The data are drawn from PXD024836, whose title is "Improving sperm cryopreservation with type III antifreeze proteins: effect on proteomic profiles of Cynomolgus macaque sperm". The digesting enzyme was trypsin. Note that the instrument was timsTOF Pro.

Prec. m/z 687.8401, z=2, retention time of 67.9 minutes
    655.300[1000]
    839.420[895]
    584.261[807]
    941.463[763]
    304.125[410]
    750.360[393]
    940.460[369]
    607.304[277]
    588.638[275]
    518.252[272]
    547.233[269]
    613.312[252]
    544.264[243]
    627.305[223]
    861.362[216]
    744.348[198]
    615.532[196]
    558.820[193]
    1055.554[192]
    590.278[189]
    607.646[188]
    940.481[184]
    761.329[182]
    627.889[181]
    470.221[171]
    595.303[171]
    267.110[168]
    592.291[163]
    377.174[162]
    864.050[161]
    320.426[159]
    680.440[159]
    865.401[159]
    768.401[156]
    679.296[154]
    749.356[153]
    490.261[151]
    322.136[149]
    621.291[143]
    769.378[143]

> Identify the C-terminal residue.
Histidine, H.

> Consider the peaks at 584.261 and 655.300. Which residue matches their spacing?
A residue mass of 71.037, that of alanine (A), matches the observed gap of 71.039.

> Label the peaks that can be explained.
y5 = 584.261, y6 = 655.300, y7 = 768.401, y8 = 839.420, y9 = 940.481, b3 = 322.136, b6 = 607.304, y2-H2O = 267.110, y7-H2O = 750.360, b3-H2O = 304.125, b5-H2O = 518.252

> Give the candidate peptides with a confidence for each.
SSFITALAGELEH (confident)

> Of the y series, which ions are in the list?
y5, y6, y7, y8 and y9.

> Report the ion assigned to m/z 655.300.
Peak at m/z 655.300, assigned y6: the last 6 residues (AGELEH), charge 1+.

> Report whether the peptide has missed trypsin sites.
No, none.

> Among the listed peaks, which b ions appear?
b3 and b6.